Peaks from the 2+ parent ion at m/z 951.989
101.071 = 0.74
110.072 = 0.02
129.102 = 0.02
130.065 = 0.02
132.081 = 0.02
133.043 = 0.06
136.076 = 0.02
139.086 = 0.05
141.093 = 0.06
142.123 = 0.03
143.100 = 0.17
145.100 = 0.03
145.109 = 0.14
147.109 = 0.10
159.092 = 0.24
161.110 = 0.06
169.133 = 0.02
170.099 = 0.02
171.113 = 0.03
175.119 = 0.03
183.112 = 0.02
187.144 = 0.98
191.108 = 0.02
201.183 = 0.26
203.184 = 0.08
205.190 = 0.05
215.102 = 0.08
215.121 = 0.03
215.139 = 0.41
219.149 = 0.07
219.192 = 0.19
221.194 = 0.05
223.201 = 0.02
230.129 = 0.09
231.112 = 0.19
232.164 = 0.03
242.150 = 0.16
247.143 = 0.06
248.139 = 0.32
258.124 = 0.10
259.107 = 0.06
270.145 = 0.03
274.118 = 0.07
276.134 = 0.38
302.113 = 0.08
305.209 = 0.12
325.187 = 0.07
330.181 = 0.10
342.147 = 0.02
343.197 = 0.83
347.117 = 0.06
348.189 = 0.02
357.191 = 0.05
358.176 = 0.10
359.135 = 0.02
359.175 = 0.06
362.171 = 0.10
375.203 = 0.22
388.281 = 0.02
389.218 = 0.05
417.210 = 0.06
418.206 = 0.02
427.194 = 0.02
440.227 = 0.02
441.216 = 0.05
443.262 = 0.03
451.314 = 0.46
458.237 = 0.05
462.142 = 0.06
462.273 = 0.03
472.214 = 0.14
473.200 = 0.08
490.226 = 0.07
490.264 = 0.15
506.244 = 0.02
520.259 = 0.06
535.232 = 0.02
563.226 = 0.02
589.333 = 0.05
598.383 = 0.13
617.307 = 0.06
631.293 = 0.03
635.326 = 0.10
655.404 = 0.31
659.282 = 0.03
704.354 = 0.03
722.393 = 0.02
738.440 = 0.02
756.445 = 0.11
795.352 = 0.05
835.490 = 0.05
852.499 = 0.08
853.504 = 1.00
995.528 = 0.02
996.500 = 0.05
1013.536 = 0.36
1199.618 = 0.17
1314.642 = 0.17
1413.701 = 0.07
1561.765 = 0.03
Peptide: TIQFVDWC[Carbamidomethyl]PTGFK[iTRAQ8plex] (99%)
Chemical formula: C82[13C]7H131N20[15N]O23S | Calculated monoisotopic mass: 1901.9653 Da | Intensity explained: 71% | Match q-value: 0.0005 | Measured neutral mass: 1901.963 Da | Residues the ladder does not order: T1-I2
Assigned peaks: imm(Q) (101.071), imm(C(cam)) (133.043), imm(W) (159.092), a2 (187.144), int VD (215.102), b2 (215.139), int FV-CO (219.149), int IQ (242.150), int FV (247.143), int QF-CO (248.139), int DW-CO (274.118), int QF (276.134), int DW (302.113), whole tag (305.209), b3-H2O (325.187), b3 (343.197), int WC[Carbamidomethyl] (347.117), int C[Carbamidomethyl]PT (359.135), int FVD (362.171), int QFV (375.203), int IQF (389.218), y1 (451.314), int DWC[Carbamidomethyl] (462.142), int QFVD (490.226), b4 (490.264), b5 (589.333), y2 (598.383), y3 (655.404), b6 (704.354), y4-H2O (738.440), y4 (756.445), y5-H2O (835.490), y5 (853.504), y6-H2O (995.528), y6-NH3 (996.500), y6 (1013.536), y7 (1199.618), y8 (1314.642), y9 (1413.701)

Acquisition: Digest: trypsin. The peptides were measured on Q Exactive.